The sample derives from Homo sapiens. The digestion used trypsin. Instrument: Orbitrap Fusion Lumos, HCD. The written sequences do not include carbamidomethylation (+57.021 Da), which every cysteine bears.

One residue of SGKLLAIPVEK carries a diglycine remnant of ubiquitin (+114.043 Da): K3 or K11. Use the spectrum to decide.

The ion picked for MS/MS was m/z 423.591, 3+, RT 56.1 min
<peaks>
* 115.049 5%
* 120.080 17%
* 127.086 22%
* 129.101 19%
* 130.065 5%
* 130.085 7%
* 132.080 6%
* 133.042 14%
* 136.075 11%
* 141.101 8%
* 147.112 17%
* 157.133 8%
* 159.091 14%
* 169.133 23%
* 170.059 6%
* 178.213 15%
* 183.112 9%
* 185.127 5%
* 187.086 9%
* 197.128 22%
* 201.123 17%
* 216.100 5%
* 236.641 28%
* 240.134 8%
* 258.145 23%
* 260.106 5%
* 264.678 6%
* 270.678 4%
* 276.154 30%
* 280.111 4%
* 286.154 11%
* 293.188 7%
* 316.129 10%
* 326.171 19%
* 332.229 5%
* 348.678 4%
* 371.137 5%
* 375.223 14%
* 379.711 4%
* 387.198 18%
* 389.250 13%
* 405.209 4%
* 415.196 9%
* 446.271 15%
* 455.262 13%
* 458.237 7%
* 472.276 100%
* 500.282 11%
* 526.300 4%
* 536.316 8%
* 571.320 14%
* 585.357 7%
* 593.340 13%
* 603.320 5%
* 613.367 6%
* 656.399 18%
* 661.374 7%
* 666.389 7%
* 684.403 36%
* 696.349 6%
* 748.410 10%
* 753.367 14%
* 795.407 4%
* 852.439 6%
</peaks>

The modified residue is K3: SGK(+114.04)LLAIPVEK. Supporting ion data: y2 at 276.154, y4 at 472.276 and b6 at 684.403. Fit: K3, not K11.

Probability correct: 99%
Peak assignments: y1 147.112 | y2 276.154 | y3 375.223 | y4 472.276 | y4^2 236.641 | y5 585.357 | y6 656.399 | b3 387.198 | b4 500.282 | b5 613.367 | b6 684.403 | y1-H2O 129.101 | y1-NH3 130.085 | y2-H2O 258.145 | b6-H2O 666.389 | internal LA-CO 157.133 | internal PV-CO 169.133 | internal LA 185.127 | internal PV 197.128 | internal PVE 326.171